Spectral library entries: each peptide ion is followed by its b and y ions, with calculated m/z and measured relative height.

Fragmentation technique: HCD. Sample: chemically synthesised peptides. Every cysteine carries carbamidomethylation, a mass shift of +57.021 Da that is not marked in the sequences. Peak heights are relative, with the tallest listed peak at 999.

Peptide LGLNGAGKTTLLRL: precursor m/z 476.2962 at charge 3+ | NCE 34
m/z: 132.102, I: 290, ion: y1
m/z: 171.113, I: 410, ion: b2
m/z: 284.197, I: 60, ion: b3
m/z: 288.203, I: 160, ion: y2
m/z: 401.287, I: 270, ion: y3
m/z: 451.295, I: 90, ion: y8^2
m/z: 486.814, I: 100, ion: y9^2
m/z: 514.371, I: 230, ion: y4
m/z: 515.324, I: 410, ion: y10^2
m/z: 572.346, I: 909, ion: y11^2
m/z: 615.419, I: 440, ion: y5
m/z: 628.888, I: 170, ion: y12^2
m/z: 648.393, I: 150, ion: b13^2
m/z: 657.399, I: 999, ion: y13^2
m/z: 716.466, I: 919, ion: y6
m/z: 844.561, I: 170, ion: y7
m/z: 901.583, I: 539, ion: y8
m/z: 972.620, I: 160, ion: y9
m/z: 1029.641, I: 270, ion: y10
m/z: 1143.684, I: 120, ion: y11

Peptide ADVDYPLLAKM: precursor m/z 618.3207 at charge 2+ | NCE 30
m/z: 150.058, I: 70, ion: y1
m/z: 187.071, I: 370, ion: b2
m/z: 278.153, I: 340, ion: y2
m/z: 286.140, I: 160, ion: b3
m/z: 336.709, I: 70, ion: y6^2
m/z: 349.190, I: 230, ion: y3
m/z: 401.167, I: 340, ion: b4
m/z: 418.241, I: 100, ion: y7^2
m/z: 462.274, I: 190, ion: y4
m/z: 525.289, I: 30, ion: y9^2
m/z: 564.230, I: 100, ion: b5
m/z: 575.359, I: 50, ion: y5
m/z: 672.411, I: 999, ion: y6
m/z: 835.475, I: 500, ion: y7
m/z: 950.502, I: 609, ion: y8
m/z: 958.488, I: 50, ion: b9
m/z: 1049.570, I: 180, ion: y9
m/z: 1164.597, I: 30, ion: y10

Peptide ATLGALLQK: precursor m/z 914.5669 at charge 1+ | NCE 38
m/z: 147.113, I: 250, ion: y1
m/z: 173.092, I: 211, ion: b2
m/z: 275.171, I: 480, ion: y2
m/z: 286.176, I: 115, ion: b3
m/z: 343.198, I: 999, ion: b4
m/z: 388.255, I: 538, ion: y3
m/z: 414.235, I: 960, ion: b5
m/z: 501.340, I: 288, ion: y4
m/z: 527.319, I: 288, ion: b6
m/z: 572.377, I: 77, ion: y5
m/z: 629.398, I: 154, ion: y6

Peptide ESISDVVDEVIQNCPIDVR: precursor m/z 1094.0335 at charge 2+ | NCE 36
m/z: 175.119, I: 240, ion: y1
m/z: 217.082, I: 100, ion: b2
m/z: 274.187, I: 999, ion: y2
m/z: 389.214, I: 60, ion: y3
m/z: 532.225, I: 40, ion: b5
m/z: 599.351, I: 220, ion: y5
m/z: 631.293, I: 20, ion: b6
m/z: 759.382, I: 140, ion: y6
m/z: 873.425, I: 160, ion: y7
m/z: 1001.483, I: 220, ion: y8
m/z: 1114.567, I: 270, ion: y9
m/z: 1213.636, I: 150, ion: y10
m/z: 1342.678, I: 110, ion: y11
m/z: 1457.705, I: 200, ion: y12
m/z: 1556.774, I: 150, ion: y13

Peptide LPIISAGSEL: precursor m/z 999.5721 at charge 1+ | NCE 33
m/z: 211.144, I: 839, ion: b2
m/z: 261.145, I: 20, ion: y2
m/z: 324.228, I: 999, ion: b3
m/z: 348.177, I: 20, ion: y3
m/z: 405.198, I: 20, ion: y4
m/z: 437.312, I: 260, ion: b4
m/z: 476.235, I: 30, ion: y5
m/z: 524.344, I: 130, ion: b5
m/z: 563.267, I: 50, ion: y6
m/z: 595.381, I: 50, ion: b6
m/z: 652.403, I: 50, ion: b7
m/z: 676.351, I: 40, ion: y7
m/z: 739.435, I: 20, ion: b8
m/z: 868.477, I: 50, ion: b9
m/z: 886.488, I: 40, ion: y9

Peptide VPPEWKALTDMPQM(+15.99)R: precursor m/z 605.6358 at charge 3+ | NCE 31
m/z: 175.119, I: 104, ion: y1
m/z: 197.128, I: 566, ion: b2
m/z: 274.136, I: 268, ion: y4^2
m/z: 322.154, I: 30, ion: y2
m/z: 339.657, I: 60, ion: y5^2
m/z: 404.721, I: 30, ion: b7^2
m/z: 447.694, I: 15, ion: y7^2
m/z: 450.213, I: 60, ion: y3
m/z: 547.266, I: 925, ion: y4
m/z: 569.301, I: 15, ion: b10^2
m/z: 603.802, I: 75, ion: y10^2
m/z: 609.303, I: 15, ion: b5
m/z: 678.306, I: 403, ion: y5
m/z: 696.842, I: 209, ion: y11^2
m/z: 761.363, I: 60, ion: y12^2
m/z: 793.333, I: 239, ion: y6
m/z: 808.435, I: 30, ion: b7
m/z: 809.889, I: 999, ion: y13^2
m/z: 858.416, I: 149, ion: y14^2
m/z: 894.381, I: 268, ion: y7
m/z: 1007.465, I: 164, ion: y8
m/z: 1078.502, I: 239, ion: y9
m/z: 1206.597, I: 60, ion: y10

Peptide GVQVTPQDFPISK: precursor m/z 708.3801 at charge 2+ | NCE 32
m/z: 147.113, I: 30, ion: y1
m/z: 157.097, I: 230, ion: b2
m/z: 234.145, I: 180, ion: y2
m/z: 285.156, I: 749, ion: b3
m/z: 347.229, I: 20, ion: y3
m/z: 384.224, I: 170, ion: b4
m/z: 444.282, I: 579, ion: y4
m/z: 466.248, I: 190, ion: y8^2
m/z: 485.272, I: 130, ion: b5
m/z: 516.772, I: 40, ion: y9^2
m/z: 591.350, I: 240, ion: y5
m/z: 706.377, I: 120, ion: y6
m/z: 834.436, I: 50, ion: y7
m/z: 931.488, I: 999, ion: y8
m/z: 1032.536, I: 519, ion: y9
m/z: 1131.604, I: 220, ion: y10
m/z: 1259.663, I: 10, ion: y11

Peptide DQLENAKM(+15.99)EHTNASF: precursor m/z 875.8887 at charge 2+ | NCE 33
m/z: 166.086, I: 30, ion: y1
m/z: 244.093, I: 999, ion: b2
m/z: 253.118, I: 80, ion: y2
m/z: 324.155, I: 10, ion: y3
m/z: 357.177, I: 250, ion: b3
m/z: 486.219, I: 70, ion: b4
m/z: 539.246, I: 20, ion: y5
m/z: 600.262, I: 30, ion: b5
m/z: 606.769, I: 60, ion: b10^2
m/z: 633.283, I: 20, ion: y11^2
m/z: 657.293, I: 30, ion: b11^2
m/z: 671.299, I: 70, ion: b6
m/z: 676.305, I: 70, ion: y6
m/z: 714.315, I: 90, ion: b12^2
m/z: 749.833, I: 50, ion: b13^2
m/z: 754.346, I: 30, ion: y13^2
m/z: 793.349, I: 30, ion: b14^2
m/z: 805.348, I: 20, ion: y7
m/z: 952.383, I: 30, ion: y8
m/z: 1075.472, I: 20, ion: b9
m/z: 1080.478, I: 30, ion: y9
m/z: 1151.515, I: 20, ion: y10
m/z: 1212.531, I: 30, ion: b10
m/z: 1265.558, I: 20, ion: y11
m/z: 1313.579, I: 20, ion: b11
m/z: 1394.600, I: 10, ion: y12

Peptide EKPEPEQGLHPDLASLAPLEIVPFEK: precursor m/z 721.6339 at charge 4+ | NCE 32
m/z: 147.113, I: 40, ion: y1
m/z: 258.145, I: 80, ion: b2
m/z: 276.155, I: 80, ion: y2
m/z: 423.224, I: 50, ion: y3
m/z: 484.240, I: 70, ion: b4
m/z: 520.277, I: 999, ion: y4
m/z: 536.308, I: 609, ion: y9^2
m/z: 543.602, I: 20, ion: b15^3
m/z: 571.826, I: 40, ion: y10^2
m/z: 573.283, I: 20, ion: b10^2
m/z: 604.976, I: 10, ion: b17^3
m/z: 619.345, I: 250, ion: y5
m/z: 679.323, I: 40, ion: b12^2
m/z: 732.429, I: 230, ion: y6
m/z: 735.865, I: 50, ion: b13^2
m/z: 771.383, I: 130, ion: b14^2
m/z: 814.899, I: 300, ion: b15^2
m/z: 861.472, I: 400, ion: y7
m/z: 871.441, I: 190, ion: b16^2
m/z: 906.960, I: 390, ion: b17^2
m/z: 974.556, I: 150, ion: y8
m/z: 1012.028, I: 20, ion: b19^2
m/z: 1071.609, I: 230, ion: y9
m/z: 1076.550, I: 40, ion: b20^2
m/z: 1142.646, I: 20, ion: y10
m/z: 1145.559, I: 60, ion: b10

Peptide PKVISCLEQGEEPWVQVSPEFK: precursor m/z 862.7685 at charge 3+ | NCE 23
m/z: 147.113, I: 37, ion: y1
m/z: 226.155, I: 55, ion: b2
m/z: 294.181, I: 130, ion: y2
m/z: 325.223, I: 37, ion: b3
m/z: 417.721, I: 19, ion: y7^2
m/z: 438.307, I: 111, ion: b4
m/z: 467.256, I: 37, ion: y8^2
m/z: 520.277, I: 296, ion: y4
m/z: 525.340, I: 37, ion: b5
m/z: 528.281, I: 55, ion: b9^2
m/z: 607.309, I: 462, ion: y5
m/z: 608.822, I: 999, ion: y10^2
m/z: 621.313, I: 130, ion: b11^2
m/z: 673.343, I: 92, ion: y11^2
m/z: 685.370, I: 55, ion: b6
m/z: 685.835, I: 537, ion: b12^2
m/z: 706.377, I: 204, ion: y6
m/z: 734.361, I: 148, ion: b13^2
m/z: 766.375, I: 19, ion: y13^2
m/z: 798.454, I: 74, ion: b7
m/z: 827.401, I: 185, ion: b14^2
m/z: 830.404, I: 55, ion: y14^2
m/z: 834.436, I: 462, ion: y7
m/z: 876.935, I: 166, ion: b15^2
m/z: 927.497, I: 148, ion: b8
m/z: 933.504, I: 314, ion: y8
m/z: 940.964, I: 148, ion: b16^2
m/z: 951.468, I: 19, ion: y16^2
m/z: 990.498, I: 74, ion: b17^2
m/z: 1034.014, I: 55, ion: b18^2
m/z: 1055.555, I: 74, ion: b9
m/z: 1112.577, I: 37, ion: b10
m/z: 1119.583, I: 111, ion: y9
m/z: 1216.636, I: 555, ion: y10
m/z: 1241.620, I: 130, ion: b11
m/z: 1345.679, I: 74, ion: y11
m/z: 1370.662, I: 351, ion: b12
m/z: 1531.743, I: 37, ion: y13

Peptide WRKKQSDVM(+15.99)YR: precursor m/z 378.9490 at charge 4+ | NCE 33
m/z: 175.119, I: 500, ion: y1
m/z: 292.647, I: 20, ion: y4^2
m/z: 300.192, I: 50, ion: b4^2
m/z: 310.503, I: 40, ion: b7^3
m/z: 338.182, I: 999, ion: y2
m/z: 343.188, I: 120, ion: b2
m/z: 348.171, I: 350, ion: y8^3
m/z: 364.222, I: 60, ion: b5^2
m/z: 407.738, I: 110, ion: b6^2
m/z: 465.251, I: 509, ion: b7^2
m/z: 471.283, I: 120, ion: b3
m/z: 485.218, I: 310, ion: y3
m/z: 514.785, I: 290, ion: b8^2
m/z: 599.378, I: 90, ion: b4
m/z: 727.436, I: 20, ion: b5
m/z: 814.468, I: 30, ion: b6
m/z: 929.495, I: 40, ion: b7

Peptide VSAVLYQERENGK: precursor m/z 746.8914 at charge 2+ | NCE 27
m/z: 147.113, I: 30, ion: y1
m/z: 187.108, I: 60, ion: b2
m/z: 204.134, I: 110, ion: y2
m/z: 258.145, I: 390, ion: b3
m/z: 318.177, I: 140, ion: y3
m/z: 357.213, I: 390, ion: b4
m/z: 447.220, I: 100, ion: y4
m/z: 470.297, I: 200, ion: b5
m/z: 512.246, I: 20, ion: y8^2
m/z: 568.788, I: 300, ion: y9^2
m/z: 603.321, I: 190, ion: y5
m/z: 618.323, I: 350, ion: y10^2
m/z: 633.361, I: 30, ion: b6
m/z: 645.328, I: 70, ion: b11^2
m/z: 653.841, I: 470, ion: y11^2
m/z: 697.357, I: 500, ion: y12^2
m/z: 732.363, I: 260, ion: y6
m/z: 761.419, I: 20, ion: b7
m/z: 860.422, I: 490, ion: y7
m/z: 890.462, I: 30, ion: b8
m/z: 1023.485, I: 999, ion: y8
m/z: 1046.563, I: 80, ion: b9
m/z: 1136.569, I: 799, ion: y9
m/z: 1175.605, I: 130, ion: b10
m/z: 1235.638, I: 120, ion: y10
m/z: 1289.648, I: 110, ion: b11
m/z: 1306.675, I: 60, ion: y11
m/z: 1346.670, I: 60, ion: b12